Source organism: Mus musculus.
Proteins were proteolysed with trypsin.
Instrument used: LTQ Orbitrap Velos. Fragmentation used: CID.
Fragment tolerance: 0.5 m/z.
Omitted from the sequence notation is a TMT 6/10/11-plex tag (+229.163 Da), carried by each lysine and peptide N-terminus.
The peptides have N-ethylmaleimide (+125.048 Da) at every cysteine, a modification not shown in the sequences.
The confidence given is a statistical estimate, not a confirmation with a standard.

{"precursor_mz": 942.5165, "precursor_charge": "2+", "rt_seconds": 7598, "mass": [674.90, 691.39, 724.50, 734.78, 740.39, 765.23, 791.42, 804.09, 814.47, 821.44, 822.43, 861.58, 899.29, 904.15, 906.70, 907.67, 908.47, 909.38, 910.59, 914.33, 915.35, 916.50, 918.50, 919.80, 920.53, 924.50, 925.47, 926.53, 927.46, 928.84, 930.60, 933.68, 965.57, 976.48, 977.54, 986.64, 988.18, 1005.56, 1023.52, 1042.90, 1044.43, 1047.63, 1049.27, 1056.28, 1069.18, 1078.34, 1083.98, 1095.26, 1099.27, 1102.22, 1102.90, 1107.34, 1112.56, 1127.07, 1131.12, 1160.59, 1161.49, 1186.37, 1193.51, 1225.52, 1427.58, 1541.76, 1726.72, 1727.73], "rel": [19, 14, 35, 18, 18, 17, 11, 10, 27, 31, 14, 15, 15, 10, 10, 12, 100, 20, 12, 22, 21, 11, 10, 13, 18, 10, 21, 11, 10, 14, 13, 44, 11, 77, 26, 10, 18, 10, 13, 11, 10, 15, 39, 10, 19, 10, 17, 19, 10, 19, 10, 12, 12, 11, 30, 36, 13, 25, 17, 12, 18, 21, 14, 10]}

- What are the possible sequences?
  LNSFGLDAIGPFFTR
Conf.: high
Next best: none found

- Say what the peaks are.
  b4 691.39; y6 724.50; b6 861.58; y8 908.47; y8 iso1 909.38; precursor-H2O 2+ 933.68; b7 976.48; b7 iso1 977.54; y9 1023.52; b8 1047.63; b9 1160.59; b9 iso1 1161.49; y11 1193.51; y13 1427.58; y14 1541.76

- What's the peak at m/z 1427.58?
  m/z 1427.58 is identified as y13, representing the last 13 residues (SFGLDAIGPFFTR), charge 1+.

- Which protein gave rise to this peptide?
  E3 ubiquitin-protein ligase TTC3 (Ttc3, O88196), residues 910 to 924.

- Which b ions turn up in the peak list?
  b4, b6, b7, b8 and b9.

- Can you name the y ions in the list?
  y6, y8, y9, y11, y13 and y14.